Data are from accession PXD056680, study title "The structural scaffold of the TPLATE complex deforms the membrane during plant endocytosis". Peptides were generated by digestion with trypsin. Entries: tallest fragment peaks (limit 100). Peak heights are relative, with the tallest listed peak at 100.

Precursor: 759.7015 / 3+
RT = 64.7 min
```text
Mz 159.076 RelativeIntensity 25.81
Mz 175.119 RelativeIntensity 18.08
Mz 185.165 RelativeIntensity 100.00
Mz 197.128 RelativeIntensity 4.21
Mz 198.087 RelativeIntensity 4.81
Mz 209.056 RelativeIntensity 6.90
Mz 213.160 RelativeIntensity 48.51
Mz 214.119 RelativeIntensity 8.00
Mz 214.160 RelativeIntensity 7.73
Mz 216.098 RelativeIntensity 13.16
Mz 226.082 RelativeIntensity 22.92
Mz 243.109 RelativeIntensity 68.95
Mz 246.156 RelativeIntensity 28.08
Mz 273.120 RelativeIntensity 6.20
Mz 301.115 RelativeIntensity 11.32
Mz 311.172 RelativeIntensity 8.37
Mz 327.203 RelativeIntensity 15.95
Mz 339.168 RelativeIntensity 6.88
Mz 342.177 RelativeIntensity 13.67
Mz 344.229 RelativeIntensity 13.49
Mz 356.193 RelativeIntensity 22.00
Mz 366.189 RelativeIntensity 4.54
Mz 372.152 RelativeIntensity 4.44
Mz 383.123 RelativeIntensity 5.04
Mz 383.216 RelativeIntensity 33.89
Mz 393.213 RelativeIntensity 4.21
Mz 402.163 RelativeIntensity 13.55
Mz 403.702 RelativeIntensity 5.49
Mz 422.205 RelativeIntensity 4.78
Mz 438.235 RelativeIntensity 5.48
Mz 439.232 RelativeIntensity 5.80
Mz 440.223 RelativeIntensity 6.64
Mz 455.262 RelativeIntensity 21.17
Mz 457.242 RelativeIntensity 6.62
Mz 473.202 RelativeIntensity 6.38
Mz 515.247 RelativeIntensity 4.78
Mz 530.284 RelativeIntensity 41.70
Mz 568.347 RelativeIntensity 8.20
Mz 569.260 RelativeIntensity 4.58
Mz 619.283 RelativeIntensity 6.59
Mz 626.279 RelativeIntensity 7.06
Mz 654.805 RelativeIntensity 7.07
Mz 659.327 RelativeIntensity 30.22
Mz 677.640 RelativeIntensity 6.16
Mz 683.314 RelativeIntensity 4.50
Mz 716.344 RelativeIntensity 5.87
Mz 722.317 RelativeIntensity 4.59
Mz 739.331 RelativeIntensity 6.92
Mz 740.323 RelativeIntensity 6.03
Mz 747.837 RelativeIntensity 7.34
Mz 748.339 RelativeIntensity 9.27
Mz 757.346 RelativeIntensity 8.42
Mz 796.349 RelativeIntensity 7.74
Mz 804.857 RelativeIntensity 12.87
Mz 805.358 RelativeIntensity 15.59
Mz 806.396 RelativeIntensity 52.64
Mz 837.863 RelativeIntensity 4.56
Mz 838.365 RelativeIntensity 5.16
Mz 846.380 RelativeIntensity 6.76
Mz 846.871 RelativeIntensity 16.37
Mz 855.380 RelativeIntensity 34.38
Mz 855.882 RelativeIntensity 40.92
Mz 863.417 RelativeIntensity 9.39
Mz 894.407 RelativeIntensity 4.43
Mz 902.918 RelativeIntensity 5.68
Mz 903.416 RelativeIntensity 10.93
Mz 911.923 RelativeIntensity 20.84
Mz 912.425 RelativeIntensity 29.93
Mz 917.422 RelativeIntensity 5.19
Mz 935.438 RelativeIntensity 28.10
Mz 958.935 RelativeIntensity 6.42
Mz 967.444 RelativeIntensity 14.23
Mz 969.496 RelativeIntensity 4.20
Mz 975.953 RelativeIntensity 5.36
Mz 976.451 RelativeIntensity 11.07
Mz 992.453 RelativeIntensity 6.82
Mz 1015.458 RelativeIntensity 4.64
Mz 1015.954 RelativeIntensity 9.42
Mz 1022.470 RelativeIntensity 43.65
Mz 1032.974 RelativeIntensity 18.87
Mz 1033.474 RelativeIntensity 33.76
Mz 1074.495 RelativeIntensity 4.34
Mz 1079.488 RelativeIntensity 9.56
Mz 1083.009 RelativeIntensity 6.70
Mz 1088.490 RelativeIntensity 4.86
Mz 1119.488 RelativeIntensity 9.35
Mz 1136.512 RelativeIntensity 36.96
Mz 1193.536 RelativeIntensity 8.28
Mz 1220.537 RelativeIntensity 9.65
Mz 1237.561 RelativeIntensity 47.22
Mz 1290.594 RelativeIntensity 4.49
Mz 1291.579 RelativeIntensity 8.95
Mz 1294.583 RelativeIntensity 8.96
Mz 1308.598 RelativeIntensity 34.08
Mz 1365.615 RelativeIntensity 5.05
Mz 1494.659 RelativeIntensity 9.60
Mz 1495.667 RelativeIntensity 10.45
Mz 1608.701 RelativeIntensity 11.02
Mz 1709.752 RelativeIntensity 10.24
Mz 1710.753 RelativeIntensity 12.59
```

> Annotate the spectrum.
* 175.119 = y1 +R
* 246.156 = y2 +A
* 383.216 = y3 +H
* 530.284 = y4 +F
* 659.327 = y5 +E
* 806.396 = y6 +F
* 403.702 = y6^2
* 935.438 = y7 +E
* 1022.470 = y8 +S
* 1136.512 = y9 +N
* 1237.561 = y10 +T
* 619.283 = y10^2
* 1308.598 = y11 +A
* 654.805 = y11^2
* 1494.659 = y12 +E(cam)
* 747.837 = y12^2
* 1608.701 = y13 +N
* 804.857 = y13^2
* 1709.752 = y14 +T
* 855.380 = y14^2
* 911.923 = y15^2 +L
* 975.953 = y16^2 +Q
* 1032.974 = y17^2 +N
* 213.160 = b2 +IV
* 327.203 = b3 +N
* 455.262 = b4 +Q
* 568.347 = b5 +L
* 969.496 = b8 +TNE(cam)
* 366.189 = y3-17
* 917.422 = y7-18
* 1119.488 = y9-17
* 1220.537 = y10-17
* 1290.594 = y11-18
* 1291.579 = y11-17
* 796.349 = y13-17^2
* 846.380 = y14-18^2
* 846.871 = y14-17^2
* 902.918 = y15-18^2
* 903.416 = y15-17^2
* 967.444 = y16-17^2
* 438.235 = b4-17
* 185.165 = a2
* 198.087 = internal-TN-18
* 214.119 = internal-VN
* 216.098 = internal-TN
* 243.109 = internal-NQ
* 273.120 = internal-NE(cam)-28
* 301.115 = internal-NE(cam)
* 342.177 = internal-VNQ
* 356.193 = internal-NQL
* 372.152 = internal-NE(cam)A
* 402.163 = internal-TNE(cam)
* 457.242 = internal-NQLT
* 473.202 = internal-TNE(cam)A
* 515.247 = internal-LTNE(cam)
* 748.339 = y12^2 iso1
* 805.358 = y13^2 iso1
* 855.882 = y14^2 iso1
* 912.425 = y15^2 iso1
* 976.451 = y16^2 iso1
* 1033.474 = y17^2 iso1
* 1495.667 = y12 iso1
* 1710.753 = y14 iso1

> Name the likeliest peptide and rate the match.
IVNQLTNE(cam)ATNSEFEFHAR
Confidence: 90%